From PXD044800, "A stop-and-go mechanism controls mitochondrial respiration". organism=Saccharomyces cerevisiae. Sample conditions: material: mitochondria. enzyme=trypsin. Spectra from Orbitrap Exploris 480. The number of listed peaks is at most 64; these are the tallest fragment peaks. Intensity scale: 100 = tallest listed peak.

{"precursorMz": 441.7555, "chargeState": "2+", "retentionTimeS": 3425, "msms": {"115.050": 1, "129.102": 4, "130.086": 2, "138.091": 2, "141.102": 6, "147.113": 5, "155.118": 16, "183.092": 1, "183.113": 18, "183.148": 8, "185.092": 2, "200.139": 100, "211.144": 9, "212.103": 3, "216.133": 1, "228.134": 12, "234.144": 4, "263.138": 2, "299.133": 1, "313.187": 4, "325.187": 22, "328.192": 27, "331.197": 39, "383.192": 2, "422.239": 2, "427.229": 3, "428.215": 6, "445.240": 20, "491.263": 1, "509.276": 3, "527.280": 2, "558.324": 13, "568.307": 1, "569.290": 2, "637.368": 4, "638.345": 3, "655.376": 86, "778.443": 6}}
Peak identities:
- a2, 200.139
- y6, 655.376
- y3, 331.197
- y6^2+, 328.192
- b3, 325.187
- y4, 445.240
- y5, 558.324
- b2, 228.134
- internal-LP, 211.144
- internal-LP-28, 183.148
- y4-17, 428.215
- y1, 147.113
- y1-18, 129.102
- y2, 234.144
- y3-18, 313.187
- y6-18, 637.368
- y4-18, 427.229
- y6-17, 638.345
- internal-NP, 212.103
- internal-PLNP, 422.239
- internal-PS, 185.092
- y1-17, 130.086
- internal-NPS, 299.133
- y2-18, 216.133
Peptide matches:
1. NLPLNPSK | near certain
Modified residues: none; Mass error: -0.7 ppm; Bonds covered: 6 of 7; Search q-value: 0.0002; Protein's organism: Saccharomyces cerevisiae; Order taken from the database: N1-L2